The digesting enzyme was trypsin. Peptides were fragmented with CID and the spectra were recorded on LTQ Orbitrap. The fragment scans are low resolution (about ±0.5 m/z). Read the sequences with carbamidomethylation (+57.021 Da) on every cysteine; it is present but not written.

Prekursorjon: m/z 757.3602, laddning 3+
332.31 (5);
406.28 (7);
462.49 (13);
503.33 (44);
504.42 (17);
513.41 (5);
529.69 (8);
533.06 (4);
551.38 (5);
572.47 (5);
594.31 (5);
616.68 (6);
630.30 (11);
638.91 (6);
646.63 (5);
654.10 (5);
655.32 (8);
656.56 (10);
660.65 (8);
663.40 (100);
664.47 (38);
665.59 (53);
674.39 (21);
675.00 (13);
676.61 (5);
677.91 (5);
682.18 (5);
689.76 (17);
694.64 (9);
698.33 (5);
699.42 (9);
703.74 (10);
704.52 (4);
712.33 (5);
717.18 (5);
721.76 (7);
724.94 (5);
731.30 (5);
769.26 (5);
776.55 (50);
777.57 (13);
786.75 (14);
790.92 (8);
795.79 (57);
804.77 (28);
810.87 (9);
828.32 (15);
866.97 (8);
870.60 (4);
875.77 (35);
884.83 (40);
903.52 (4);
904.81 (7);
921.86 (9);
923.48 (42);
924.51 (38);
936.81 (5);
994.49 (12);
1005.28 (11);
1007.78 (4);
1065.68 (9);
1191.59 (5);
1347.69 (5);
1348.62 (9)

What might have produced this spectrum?
1. GTPHGIILDSVDAAFICPGSSR 0.99

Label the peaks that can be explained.
663.40: y6+, 665.59: b14-H2O++, 776.55: y7+, 503.33: y5+, 923.48: y8+, 884.83: b17++, 664.47: y6+ isotope, 875.77: b17-H2O++, 804.77: b16++, 674.39: b14++, 504.42: y5+ isotope, 777.57: y7+ isotope, 462.49: y8++, 994.49: y9+, 1005.28: b20++, 1065.68: y10+, 406.28: y4+, 638.91: b13++, 1347.69: b14+

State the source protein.
Hemopexin (HPX, P02790), residues 350 to 371.

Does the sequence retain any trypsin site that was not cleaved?
None.

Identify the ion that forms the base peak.
m/z 663.40: y6+, the last 6 residues (CPGSSR), charge 1+.

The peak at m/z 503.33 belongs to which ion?
Identity of m/z 503.33: y5+ - the last 5 residues (PGSSR), charge 1+.